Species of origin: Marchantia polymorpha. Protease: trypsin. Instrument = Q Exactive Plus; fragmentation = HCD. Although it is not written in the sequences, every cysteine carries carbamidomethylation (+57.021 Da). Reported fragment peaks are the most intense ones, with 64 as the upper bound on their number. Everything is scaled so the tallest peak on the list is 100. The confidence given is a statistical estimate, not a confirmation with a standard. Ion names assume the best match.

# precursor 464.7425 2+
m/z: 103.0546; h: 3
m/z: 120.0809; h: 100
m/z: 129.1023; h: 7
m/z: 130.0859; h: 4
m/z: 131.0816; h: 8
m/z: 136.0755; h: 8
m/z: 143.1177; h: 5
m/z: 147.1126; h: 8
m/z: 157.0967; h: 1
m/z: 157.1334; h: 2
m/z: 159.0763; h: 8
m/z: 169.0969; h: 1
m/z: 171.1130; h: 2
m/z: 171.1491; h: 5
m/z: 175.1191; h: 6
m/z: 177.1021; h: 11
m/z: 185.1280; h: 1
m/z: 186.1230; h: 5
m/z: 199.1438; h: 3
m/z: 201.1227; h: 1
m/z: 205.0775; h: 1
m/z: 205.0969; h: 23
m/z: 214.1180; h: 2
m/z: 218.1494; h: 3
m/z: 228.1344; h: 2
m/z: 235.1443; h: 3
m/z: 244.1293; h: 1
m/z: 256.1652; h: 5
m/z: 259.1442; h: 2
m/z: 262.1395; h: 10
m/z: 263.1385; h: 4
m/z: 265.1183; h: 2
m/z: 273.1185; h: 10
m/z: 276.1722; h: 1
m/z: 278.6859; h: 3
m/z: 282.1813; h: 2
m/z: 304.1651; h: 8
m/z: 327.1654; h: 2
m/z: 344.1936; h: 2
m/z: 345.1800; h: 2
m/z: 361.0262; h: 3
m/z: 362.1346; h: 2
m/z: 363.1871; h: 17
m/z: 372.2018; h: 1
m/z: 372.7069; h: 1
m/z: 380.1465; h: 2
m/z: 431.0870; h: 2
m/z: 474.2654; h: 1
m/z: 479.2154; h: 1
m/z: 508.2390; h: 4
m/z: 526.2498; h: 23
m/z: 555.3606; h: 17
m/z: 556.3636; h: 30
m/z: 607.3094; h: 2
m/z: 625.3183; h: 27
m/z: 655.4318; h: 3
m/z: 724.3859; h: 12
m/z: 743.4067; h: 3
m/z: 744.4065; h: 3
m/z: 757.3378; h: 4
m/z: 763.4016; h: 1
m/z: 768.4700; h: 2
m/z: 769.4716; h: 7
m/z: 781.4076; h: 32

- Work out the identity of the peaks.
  {"147.11": "y1 +K", "262.14": "y2 +D", "363.19": "y3 +T", "526.25": "y4 +Y", "625.32": "y5 +V", "724.39": "y6 +V", "781.41": "y7 +G", "205.10": "b2 +FG", "304.17": "b3 +V", "129.10": "y1-H2O", "130.09": "y1-NH3", "244.13": "y2-H2O", "345.18": "y3-H2O", "508.24": "y4-H2O", "607.31": "y5-H2O", "763.40": "y7-H2O", "177.10": "a2", "276.17": "a3", "157.10": "internal-GV", "171.15": "internal-VV-CO", "199.14": "internal-VV", "235.14": "internal-VY-CO", "256.17": "internal-GVV", "263.14": "internal-VY", "265.12": "internal-YT", "362.13": "internal-YTD-H2O", "380.15": "internal-YTD", "479.22": "internal-VYTD", "120.08": "immonium F", "136.08": "immonium Y"}

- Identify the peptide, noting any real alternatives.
  FGVVYTDK
Match probability: 99%

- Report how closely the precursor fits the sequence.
  theoretical_mz=464.7424; error=+0.3 ppm.